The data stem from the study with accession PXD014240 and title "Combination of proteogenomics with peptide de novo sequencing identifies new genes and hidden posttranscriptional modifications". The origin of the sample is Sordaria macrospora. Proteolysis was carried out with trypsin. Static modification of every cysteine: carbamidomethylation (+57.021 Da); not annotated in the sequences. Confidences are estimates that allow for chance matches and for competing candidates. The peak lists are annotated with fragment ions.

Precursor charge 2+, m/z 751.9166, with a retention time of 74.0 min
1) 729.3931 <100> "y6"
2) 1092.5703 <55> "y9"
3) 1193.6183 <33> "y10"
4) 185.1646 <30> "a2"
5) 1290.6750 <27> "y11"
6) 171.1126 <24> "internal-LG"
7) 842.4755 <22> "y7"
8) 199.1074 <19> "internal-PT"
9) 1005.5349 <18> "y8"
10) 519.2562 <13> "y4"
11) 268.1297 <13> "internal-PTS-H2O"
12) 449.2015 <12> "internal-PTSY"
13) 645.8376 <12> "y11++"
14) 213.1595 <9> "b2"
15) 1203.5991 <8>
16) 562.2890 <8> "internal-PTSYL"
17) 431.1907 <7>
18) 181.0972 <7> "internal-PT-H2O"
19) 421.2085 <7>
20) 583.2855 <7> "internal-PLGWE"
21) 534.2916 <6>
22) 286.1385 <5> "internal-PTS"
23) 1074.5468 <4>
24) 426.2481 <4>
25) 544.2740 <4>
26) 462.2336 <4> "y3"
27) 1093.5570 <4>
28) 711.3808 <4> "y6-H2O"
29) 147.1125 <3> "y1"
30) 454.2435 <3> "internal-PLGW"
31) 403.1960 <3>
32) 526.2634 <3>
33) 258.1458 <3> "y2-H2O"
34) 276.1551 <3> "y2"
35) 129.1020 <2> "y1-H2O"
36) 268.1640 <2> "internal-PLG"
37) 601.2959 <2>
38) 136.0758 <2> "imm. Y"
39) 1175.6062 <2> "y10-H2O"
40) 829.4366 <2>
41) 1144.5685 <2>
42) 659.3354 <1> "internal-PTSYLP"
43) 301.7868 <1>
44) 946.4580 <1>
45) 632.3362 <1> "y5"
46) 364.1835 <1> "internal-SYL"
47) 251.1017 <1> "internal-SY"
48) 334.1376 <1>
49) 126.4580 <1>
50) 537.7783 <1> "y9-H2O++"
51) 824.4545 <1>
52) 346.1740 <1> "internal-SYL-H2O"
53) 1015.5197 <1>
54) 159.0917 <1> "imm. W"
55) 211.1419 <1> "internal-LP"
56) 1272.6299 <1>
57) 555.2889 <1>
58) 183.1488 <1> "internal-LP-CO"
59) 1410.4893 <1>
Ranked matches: {"IVPTSYLPLGWEK": 0.99}
Mods: none
Molecular formula: C73H111N15O19
Theoretical neutral mass: 1501.8181 Da
Backbone bonds with an ion: 11 of 12
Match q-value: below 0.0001
Protein: Endoplasmic reticulum-Golgi intermediate compartment protein (SMACR_04901, A0A8S8ZLH8)
Neutral mass: 1501.819 Da